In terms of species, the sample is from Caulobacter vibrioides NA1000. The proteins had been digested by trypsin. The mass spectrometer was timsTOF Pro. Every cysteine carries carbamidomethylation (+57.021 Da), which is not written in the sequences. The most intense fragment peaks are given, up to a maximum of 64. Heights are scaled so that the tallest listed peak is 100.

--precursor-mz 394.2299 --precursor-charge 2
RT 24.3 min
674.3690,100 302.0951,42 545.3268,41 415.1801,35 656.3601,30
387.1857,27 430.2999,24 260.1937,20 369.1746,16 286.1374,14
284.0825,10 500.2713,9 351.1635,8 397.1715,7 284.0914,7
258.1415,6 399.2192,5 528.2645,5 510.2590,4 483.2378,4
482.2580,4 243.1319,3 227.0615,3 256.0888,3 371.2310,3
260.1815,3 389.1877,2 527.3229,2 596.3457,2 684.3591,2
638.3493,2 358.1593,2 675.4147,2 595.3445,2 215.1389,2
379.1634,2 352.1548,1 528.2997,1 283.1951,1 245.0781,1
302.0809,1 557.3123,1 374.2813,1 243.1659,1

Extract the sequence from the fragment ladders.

Given a precursor m/z of 394.2299 and a charge of 2+, the neutral mass equals 786.445 Da.

y-ion ladder, read starting at the C-terminus, from H2O plus a proton (19.018):
y2 260.1937: +241.1759 = tentatively K + L/I, order unknown
y4 430.2999: +170.1062 = tentatively A + V, or G + L/I, order unknown
y5 545.3268: +115.0269 = D
y6 674.3690: +129.0422 = E
Subtract the last y ion from the whole peptide (MH+): 113.08 = L/I

b series read N-terminus first; origin at a proton (1.007):
b2 243.1319: +242.1246 = tentatively E + L/I, or K + N, order unknown
b3 358.1593: +115.0274 = D
b4 415.1801: +57.0208 = G
b5 528.2645: +113.0844 = L/I
Subtracting water and the last b ion from MH+: 241.18 = tentatively K + L/I, order unknown

So far the sequence reads LEDGL[241.1759], with masses in place of the unread parts. L stands for leucine or isoleucine, which have the same mass.

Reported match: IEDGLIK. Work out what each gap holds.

241.1759 Da is IK, whose residues add up to 241.179.
Whole peptide: calculated 786.449 Da, measured 786.445.

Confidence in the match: 98%
Peaks accounted for: 215.1389: a2, 243.1319: b2, 243.1659: y2-NH3, 260.1937: y2, 286.1374: int DGL, 302.0951: int EDG, 358.1593: b3, 387.1857: a4, 397.1715: b4-H2O, 399.2192: int DGLI, 415.1801: b4, 430.2999: y4, 500.2713: a5, 528.2645: b5, 528.2997: y5-NH3, 545.3268: y5, 656.3601: y6-H2O, 674.3690: y6